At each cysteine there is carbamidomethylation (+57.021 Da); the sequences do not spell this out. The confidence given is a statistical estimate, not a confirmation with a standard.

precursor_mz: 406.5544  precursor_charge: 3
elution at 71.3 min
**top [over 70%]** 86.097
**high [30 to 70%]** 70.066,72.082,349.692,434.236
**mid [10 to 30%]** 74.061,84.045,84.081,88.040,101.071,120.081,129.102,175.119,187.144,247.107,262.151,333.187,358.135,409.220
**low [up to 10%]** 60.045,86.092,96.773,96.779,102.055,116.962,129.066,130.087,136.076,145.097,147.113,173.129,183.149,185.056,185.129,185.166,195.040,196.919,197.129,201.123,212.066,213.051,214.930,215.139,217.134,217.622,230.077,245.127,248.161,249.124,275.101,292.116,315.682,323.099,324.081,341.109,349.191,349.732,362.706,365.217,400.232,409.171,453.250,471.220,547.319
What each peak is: 175.119 = y1, 262.151 = y2, 333.187 = y3, 434.236 = y4, 217.622 = y4++, 547.319 = y5, 230.077 = b2, 358.135 = b3, 471.220 = b4, 245.127 = y2-NH3, 315.682 = y6-H2O++, 365.217 = y7-H2O++, 212.066 = b2-H2O, 213.051 = b2-NH3, 341.109 = b3-NH3, 88.040 = a1, 173.129 = internal VT-CO, 187.144 = internal TL-CO, 197.129 = internal TL-H2O, 201.123 = internal VT, 215.139 = internal TL, 60.045 = S immonium, 72.082 = V immonium, 74.061 = T immonium, 84.045 = Q-NH3 immonium, 86.097 = L/I immonium, 101.071 = Q immonium
Likeliest peptide: DNQIVTLTASR
Reliability: 99%
Also possible: none
Mods: none
Chemical formula: C50H88N16O19
Theoretical neutral mass: 1216.6412 Da
Mass error: +0.2 ppm
Cleavages seen: 8 of 10
From protein: Uncharacterized lipoprotein YajG (yajG, P0ADA5)
Residues: 64-74
Species: Escherichia coli
Measured neutral mass: 1216.641 Da

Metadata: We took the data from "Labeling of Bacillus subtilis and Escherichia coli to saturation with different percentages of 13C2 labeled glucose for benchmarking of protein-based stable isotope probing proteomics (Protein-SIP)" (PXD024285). The study covers Escherichia coli and Bacillus subtilis subsp. subtilis 6051-HGW. Sample details: strain: K12; material: cells; medium: M9 minimal medium with glucose; treatment: glucose-2-13C labeling; dose: 0% 13C2 glucose (natural abundance). Proteins were digested with trypsin. Mass spectrometer: Q Exactive Plus. Fragmentation method: HCD.